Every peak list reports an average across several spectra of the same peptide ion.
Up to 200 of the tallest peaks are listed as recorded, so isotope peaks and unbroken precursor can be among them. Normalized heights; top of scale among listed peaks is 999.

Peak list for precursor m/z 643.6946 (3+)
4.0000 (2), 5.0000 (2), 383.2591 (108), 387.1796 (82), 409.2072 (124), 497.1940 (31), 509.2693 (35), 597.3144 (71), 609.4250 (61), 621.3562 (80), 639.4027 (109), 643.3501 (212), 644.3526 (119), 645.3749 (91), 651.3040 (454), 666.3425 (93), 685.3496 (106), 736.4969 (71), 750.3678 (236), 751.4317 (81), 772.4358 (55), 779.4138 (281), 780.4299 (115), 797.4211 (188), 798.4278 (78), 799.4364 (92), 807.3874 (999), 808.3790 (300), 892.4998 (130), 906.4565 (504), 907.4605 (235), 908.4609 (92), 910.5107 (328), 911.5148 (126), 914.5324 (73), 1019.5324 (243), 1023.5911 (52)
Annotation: 383.2591 = internal LIVG, 387.1796 = b4, 409.2072 = y3, 597.3144 = b6, 651.3040 = y6, 666.3425 = b7-H2O, 750.3678 = y7, 779.4138 = b8-H2O, 780.4299 = b8-H2O isotope, 797.4211 = b8, 798.4278 = b8 isotope, 807.3874 = y8, 808.3790 = y8 isotope, 892.4998 = b9-H2O, 906.4565 = y9, 907.4605 = y9 isotope, 908.4609 = y9 2nd isotope, 910.5107 = b9, 911.5148 = b9 isotope, 1019.5324 = y10, 1023.5911 = b10
Matches:
#1 ASDLPLSILIVGVGNADFK (99%)
Mods: none | Formula: C88H145N21O27 | Matched intensity: 80% | Bond coverage: 9 of 18 | Order not fixed by the main ion series: A1-L4, P5-L6, S7-I8, G14-A16, D17-K19

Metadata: Sample source (organism): Zea mays. MS2 fragmentation method: CID.